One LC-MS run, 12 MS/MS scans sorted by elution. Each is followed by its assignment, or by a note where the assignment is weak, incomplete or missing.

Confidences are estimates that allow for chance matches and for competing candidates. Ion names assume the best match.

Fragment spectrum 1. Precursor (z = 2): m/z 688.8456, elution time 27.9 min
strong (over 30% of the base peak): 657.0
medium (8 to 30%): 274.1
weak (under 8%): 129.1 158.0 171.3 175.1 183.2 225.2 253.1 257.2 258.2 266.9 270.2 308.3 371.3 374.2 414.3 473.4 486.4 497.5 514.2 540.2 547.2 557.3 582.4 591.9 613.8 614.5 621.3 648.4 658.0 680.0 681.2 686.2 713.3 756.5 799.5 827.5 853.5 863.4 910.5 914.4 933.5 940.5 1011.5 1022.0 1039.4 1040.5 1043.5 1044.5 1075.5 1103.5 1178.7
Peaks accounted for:
m/z 175.1: y1
m/z 274.1: y2
m/z 514.2: b4
m/z 827.5: b7
m/z 1103.5: b9
m/z 253.1: b2-NH3
m/z 799.5: a7
m/z 680.0: parent-H2O++
Candidate: LREDIEAM[+15.9949]EVR (prob. 99%)

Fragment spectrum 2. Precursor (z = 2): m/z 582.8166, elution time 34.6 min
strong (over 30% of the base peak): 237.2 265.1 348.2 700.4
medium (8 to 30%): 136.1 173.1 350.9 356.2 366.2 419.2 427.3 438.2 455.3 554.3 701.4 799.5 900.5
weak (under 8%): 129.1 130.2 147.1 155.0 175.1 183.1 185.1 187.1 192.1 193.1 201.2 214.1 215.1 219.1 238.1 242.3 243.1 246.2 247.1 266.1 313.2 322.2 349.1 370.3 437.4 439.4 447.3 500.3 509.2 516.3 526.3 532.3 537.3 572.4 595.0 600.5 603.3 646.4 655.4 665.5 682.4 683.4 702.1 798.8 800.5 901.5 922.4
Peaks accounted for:
m/z 147.1: y1
m/z 246.2: y2
m/z 516.3: y5
m/z 603.3: y6
m/z 700.4: y7
m/z 350.9: y7++
m/z 799.5: y8
m/z 900.5: y9
m/z 532.3: y10++
m/z 265.1: b2
m/z 366.2: b3
m/z 129.1: y1-H2O
m/z 682.4: y7-H2O
m/z 683.4: y7-NH3
m/z 247.1: b2-H2O
m/z 348.2: b3-H2O
m/z 447.3: b4-H2O
m/z 237.2: a2
m/z 136.1: immonium Y
m/z 701.4: y7 M+1
m/z 800.5: y8 M+1
Candidate: TYTVPSGNVVK (prob. 99%)

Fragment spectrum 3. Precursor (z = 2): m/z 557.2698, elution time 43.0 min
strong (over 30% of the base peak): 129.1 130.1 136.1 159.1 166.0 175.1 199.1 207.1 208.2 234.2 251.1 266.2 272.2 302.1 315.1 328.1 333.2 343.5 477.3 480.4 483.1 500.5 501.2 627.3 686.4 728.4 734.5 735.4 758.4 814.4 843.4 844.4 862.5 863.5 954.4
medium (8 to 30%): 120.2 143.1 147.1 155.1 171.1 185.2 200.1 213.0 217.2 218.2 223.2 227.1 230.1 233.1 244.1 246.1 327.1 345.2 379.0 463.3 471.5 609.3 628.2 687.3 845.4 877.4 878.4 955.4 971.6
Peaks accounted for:
m/z 175.1: y1
m/z 246.1: y2
m/z 333.2: y3
m/z 480.4: y4
m/z 627.3: y5
m/z 728.4: y6
m/z 843.4: y7
m/z 971.6: y8
m/z 143.1: b2
m/z 463.3: y4-NH3
m/z 609.3: y5-H2O
m/z 120.2: immonium F
m/z 628.2: y5 M+1
m/z 844.4: y7 M+1
Candidate: AAQDTFFSAR (prob. 99%)

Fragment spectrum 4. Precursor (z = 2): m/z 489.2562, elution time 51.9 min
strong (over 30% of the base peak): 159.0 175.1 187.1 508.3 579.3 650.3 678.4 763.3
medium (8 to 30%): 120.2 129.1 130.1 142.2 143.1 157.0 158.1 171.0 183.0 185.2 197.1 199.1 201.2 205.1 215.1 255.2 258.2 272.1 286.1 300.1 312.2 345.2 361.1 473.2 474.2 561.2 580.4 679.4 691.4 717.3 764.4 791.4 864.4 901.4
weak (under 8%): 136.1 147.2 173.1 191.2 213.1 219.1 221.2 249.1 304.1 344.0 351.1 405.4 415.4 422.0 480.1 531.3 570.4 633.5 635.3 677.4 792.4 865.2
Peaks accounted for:
m/z 175.1: y1
m/z 304.1: y2
m/z 361.1: y3
m/z 508.3: y4
m/z 579.3: y5
m/z 678.4: y6
m/z 791.4: y7
m/z 187.1: b2
m/z 300.1: b3
m/z 158.1: y1-NH3
m/z 159.0: a2
m/z 272.1: a3
m/z 120.2: immonium F
m/z 580.4: y5 M+1
m/z 679.4: y6 M+1
m/z 792.4: y7 M+1
Candidate: DAIVAFGER (prob. 99%)

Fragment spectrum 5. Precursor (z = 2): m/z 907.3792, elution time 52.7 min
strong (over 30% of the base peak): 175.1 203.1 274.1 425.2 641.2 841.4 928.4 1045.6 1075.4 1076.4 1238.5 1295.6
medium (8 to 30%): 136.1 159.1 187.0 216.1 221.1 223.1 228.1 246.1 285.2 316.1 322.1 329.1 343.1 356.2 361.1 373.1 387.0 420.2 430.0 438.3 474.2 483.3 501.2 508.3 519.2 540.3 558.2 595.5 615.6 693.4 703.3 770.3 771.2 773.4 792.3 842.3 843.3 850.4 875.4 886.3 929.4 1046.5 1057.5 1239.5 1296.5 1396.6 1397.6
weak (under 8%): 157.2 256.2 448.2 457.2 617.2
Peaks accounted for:
m/z 425.2: y3
m/z 540.3: y4
m/z 641.2: y5
m/z 770.3: y6
m/z 841.4: y7
m/z 928.4: y8
m/z 1075.4: y9
m/z 1238.5: y10
m/z 1295.6: y11
m/z 1396.6: y12
m/z 203.1: b2
m/z 274.1: b3
m/z 361.1: b4
m/z 519.2: b6
m/z 886.3: b9
m/z 157.2: y1-H2O
m/z 1057.5: y9-H2O
m/z 256.2: b3-H2O
m/z 343.1: b4-H2O
m/z 501.2: b6-H2O
m/z 558.2: b7-H2O
m/z 246.1: a3
m/z 175.1: y1 or a2
m/z 136.1: immonium Y
m/z 771.2: y6 M+1
m/z 842.3: y7 M+1
m/z 929.4: y8 M+1
m/z 1076.4: y9 M+1
m/z 1239.5: y10 M+1
m/z 1296.5: y11 M+1
m/z 1397.6: y12 M+1
Candidate: SDASGTGYFSAETDSYR (prob. 99%)

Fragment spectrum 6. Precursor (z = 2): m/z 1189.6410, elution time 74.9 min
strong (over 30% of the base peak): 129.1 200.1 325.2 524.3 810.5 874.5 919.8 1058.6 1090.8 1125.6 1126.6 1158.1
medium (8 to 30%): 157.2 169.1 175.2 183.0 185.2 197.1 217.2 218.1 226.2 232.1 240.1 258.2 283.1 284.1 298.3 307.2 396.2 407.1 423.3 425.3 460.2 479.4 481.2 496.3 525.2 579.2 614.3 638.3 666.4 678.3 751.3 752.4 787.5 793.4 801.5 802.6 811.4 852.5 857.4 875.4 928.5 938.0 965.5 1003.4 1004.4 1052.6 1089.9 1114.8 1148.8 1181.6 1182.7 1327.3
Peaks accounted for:
m/z 175.2: y1
m/z 579.2: y5
m/z 678.3: y6
m/z 874.5: y8
m/z 1003.4: y9
m/z 200.1: b2
m/z 425.3: b4
m/z 524.3: b5
m/z 801.5: b15++
m/z 157.2: y1-H2O
m/z 183.0: b2-NH3
m/z 496.3: a5
m/z 525.2: b5 M+1
m/z 875.4: y8 M+1
Candidate: AQKPVPNALTLELEPVVAGEM[+15.9949]R (prob. 90%)

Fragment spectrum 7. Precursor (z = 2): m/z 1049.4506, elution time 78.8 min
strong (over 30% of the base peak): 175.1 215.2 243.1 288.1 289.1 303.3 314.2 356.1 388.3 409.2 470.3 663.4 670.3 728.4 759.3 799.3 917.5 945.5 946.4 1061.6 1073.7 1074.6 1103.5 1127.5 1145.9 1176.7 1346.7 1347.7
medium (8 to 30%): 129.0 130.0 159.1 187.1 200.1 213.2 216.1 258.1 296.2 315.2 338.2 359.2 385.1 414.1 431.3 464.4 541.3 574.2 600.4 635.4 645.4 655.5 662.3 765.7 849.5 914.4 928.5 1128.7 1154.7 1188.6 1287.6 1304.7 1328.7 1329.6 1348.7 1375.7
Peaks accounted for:
m/z 175.1: y1
m/z 289.1: y2
m/z 388.3: y3
m/z 574.2: y4
m/z 759.3: y6
m/z 945.5: y7
m/z 1073.7: y9
m/z 1188.6: y10
m/z 243.1: b2
m/z 314.2: b3
m/z 296.2: b3-H2O
m/z 541.3: b5-H2O
m/z 215.2: a2
m/z 928.5: y7-NH3 or y16++
m/z 159.1: immonium W
Candidate: EIAMNM[+15.9949]GM[+15.9949]DGAWGQWVNR (prob. 55%) / EIAM[+15.9949]NM[+15.9949]GMDGAWGQWVNR (prob. 25%) / EIAM[+15.9949]NMGM[+15.9949]DGAWGQWVNR (prob. 20%)

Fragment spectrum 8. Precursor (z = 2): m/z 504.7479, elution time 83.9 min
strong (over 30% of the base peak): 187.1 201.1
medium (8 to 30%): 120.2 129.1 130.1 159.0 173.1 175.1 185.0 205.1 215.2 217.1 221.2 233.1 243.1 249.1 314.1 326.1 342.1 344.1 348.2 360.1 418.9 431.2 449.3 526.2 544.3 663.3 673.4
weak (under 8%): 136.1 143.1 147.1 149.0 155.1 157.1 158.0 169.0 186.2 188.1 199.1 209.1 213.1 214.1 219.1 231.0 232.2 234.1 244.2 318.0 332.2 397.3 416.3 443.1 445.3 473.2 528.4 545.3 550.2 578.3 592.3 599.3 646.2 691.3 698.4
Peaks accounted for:
m/z 205.1: y2
m/z 201.1: b2
m/z 314.1: b3
m/z 443.1: b4
m/z 544.3: b5
m/z 691.3: b6
m/z 187.1: y2-H2O
m/z 526.2: b5-H2O
m/z 673.4: b6-H2O
m/z 173.1: a2
m/z 120.2: immonium F
m/z 545.3: b5 M+1
Candidate: AELETFIEG (prob. 99%)

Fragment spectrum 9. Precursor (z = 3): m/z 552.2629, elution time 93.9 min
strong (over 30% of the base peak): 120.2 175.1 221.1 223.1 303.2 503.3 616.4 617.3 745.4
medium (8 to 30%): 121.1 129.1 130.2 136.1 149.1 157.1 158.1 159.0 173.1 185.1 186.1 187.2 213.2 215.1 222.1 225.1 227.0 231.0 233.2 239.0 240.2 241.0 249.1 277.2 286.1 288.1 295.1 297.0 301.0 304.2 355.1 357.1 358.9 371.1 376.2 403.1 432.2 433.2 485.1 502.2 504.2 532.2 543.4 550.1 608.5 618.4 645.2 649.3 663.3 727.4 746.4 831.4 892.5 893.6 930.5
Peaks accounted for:
m/z 175.1: y1
m/z 303.2: y2
m/z 432.2: y3
m/z 503.3: y4
m/z 616.4: y5
m/z 745.4: y6
m/z 892.5: y7
m/z 376.2: b3
m/z 663.3: b6
m/z 157.1: y1-H2O
m/z 286.1: y2-NH3
m/z 727.4: y6-H2O
m/z 233.2: a2
m/z 120.2: immonium F
m/z 433.2: y3 M+1
m/z 504.2: y4 M+1
m/z 617.3: y5 M+1
m/z 746.4: y6 M+1
Candidate: IFDDGDVFEIAEQR as its M+1 isotope (prob. 90%)

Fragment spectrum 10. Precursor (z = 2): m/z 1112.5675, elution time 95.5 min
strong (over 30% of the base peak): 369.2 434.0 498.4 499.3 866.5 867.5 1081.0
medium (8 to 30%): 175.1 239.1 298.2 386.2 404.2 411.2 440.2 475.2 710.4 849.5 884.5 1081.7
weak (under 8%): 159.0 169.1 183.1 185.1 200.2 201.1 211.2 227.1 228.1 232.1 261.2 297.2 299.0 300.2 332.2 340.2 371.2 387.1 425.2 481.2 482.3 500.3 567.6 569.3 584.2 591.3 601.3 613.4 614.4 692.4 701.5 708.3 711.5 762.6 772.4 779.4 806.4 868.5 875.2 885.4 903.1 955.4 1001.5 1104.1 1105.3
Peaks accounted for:
m/z 175.1: y1
m/z 498.4: y4
m/z 613.4: y5
m/z 866.5: y7
m/z 404.2: b3
m/z 475.2: b4
m/z 701.5: b6
m/z 772.4: b7
m/z 849.5: y7-NH3
m/z 239.1: b2-H2O
m/z 386.2: b3-H2O
m/z 499.3: y4 M+1
m/z 867.5: y7 M+1
Candidate: [+42.0106]-TIM[+15.9949]APEAAAESLDPRDPLLR (prob. 90%)

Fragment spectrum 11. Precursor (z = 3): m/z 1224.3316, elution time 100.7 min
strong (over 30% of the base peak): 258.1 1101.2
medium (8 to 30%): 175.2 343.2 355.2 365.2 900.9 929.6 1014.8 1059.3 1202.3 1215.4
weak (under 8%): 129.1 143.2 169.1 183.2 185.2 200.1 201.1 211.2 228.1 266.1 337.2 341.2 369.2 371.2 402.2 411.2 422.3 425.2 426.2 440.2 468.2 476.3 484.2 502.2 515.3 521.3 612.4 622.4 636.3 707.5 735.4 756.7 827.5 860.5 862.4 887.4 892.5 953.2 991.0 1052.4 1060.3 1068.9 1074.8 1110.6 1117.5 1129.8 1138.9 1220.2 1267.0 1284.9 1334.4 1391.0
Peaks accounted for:
m/z 402.2: y4
m/z 515.3: y5
m/z 756.7: y7
m/z 827.5: y8
m/z 953.2: y19++
m/z 1074.8: y22++
m/z 1220.2: y24++
m/z 1284.9: y25++
m/z 1334.4: y26++
m/z 1391.0: y27++
m/z 1101.2: y33+++
m/z 143.2: b2
m/z 258.1: b3
m/z 371.2: b4
m/z 468.2: b5
m/z 636.3: b7
m/z 735.4: b8
m/z 129.1: y1-H2O
m/z 343.2: a4
Candidate: AADLPPAVGVLVEYQAGDADKGKEAAHAVALQIAALK (prob. 98%)

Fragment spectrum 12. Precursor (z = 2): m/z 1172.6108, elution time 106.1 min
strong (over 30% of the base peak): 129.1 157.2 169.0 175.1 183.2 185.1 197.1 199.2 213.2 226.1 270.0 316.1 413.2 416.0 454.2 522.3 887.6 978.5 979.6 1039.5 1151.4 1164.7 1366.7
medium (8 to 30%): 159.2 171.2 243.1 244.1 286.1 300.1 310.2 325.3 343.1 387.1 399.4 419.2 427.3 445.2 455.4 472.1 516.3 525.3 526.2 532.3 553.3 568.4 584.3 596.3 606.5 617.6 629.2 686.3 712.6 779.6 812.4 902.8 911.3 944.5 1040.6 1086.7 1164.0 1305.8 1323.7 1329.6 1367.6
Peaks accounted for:
m/z 175.1: y1
m/z 445.2: y5
m/z 978.5: y10
m/z 1305.8: y13
m/z 325.3: b3
m/z 454.2: b4
m/z 1039.5: b9
m/z 1366.7: b12
m/z 157.2: y1-H2O
m/z 300.1: y3-NH3
m/z 427.3: y5-H2O
m/z 129.1: a1
m/z 979.6: y10 M+1
m/z 1040.6: b9 M+1
m/z 1367.6: b12 M+1
Candidate: RAPEEVLEDVIDGYVTIAGAAR (prob. 90%)

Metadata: The sample was taken from Mycolicibacterium smegmatis. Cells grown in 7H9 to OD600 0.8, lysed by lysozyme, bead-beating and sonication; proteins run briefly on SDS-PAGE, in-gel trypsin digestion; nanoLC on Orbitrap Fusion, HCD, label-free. Recorded for this sample: material: whole cells; medium: Middlebrook 7H9; time: mid-exponential phase (OD600 0.8); genotype: nagA deletion mutant. The peptides come from proteins digested with trypsin. The mass spectrometer used for acquisition was Orbitrap Fusion. Expect fragment mass errors of up to 0.5 m/z.